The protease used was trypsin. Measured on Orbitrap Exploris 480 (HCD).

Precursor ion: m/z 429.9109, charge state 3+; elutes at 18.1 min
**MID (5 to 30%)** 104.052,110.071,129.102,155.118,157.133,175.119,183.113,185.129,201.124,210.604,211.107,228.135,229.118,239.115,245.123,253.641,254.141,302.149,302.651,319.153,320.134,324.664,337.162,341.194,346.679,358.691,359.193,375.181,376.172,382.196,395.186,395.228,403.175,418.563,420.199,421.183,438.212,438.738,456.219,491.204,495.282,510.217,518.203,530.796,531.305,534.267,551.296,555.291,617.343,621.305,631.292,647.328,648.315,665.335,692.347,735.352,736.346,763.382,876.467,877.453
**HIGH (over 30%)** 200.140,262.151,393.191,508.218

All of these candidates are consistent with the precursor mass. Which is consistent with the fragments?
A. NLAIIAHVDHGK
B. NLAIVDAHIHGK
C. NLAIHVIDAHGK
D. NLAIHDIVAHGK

A. b and y ions matched in the spectrum: 12 for A, 6 for B, 6 for C and 6 for D.

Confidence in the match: 0.99
Explained peaks: 200.140 (a2), 110.071 (H immonium), 129.102 (y1-H2O), 530.796 (y10^2), 438.738 (y8^2), 763.382 (y7), 495.282 (y9^2), 382.196 (y7^2), 438.212 (y4-H2O), 876.467 (y8), 692.347 (y6), 341.194 (y3), 228.135 (b2), 555.291 (y5), 346.679 (y6^2), 211.107 (b2-NH3), 395.228 (b4-NH3), 456.219 (y4)
Probable second peptide in the scan: QAHTLNIDMSR, charge 3, m/z 429.22; its peaks: 175.119 (y1), 262.151 (y2), 337.162 (b3), 393.191 (y3), 508.218 (y4), 551.296 (b5), 621.305 (y5), 665.335 (b6)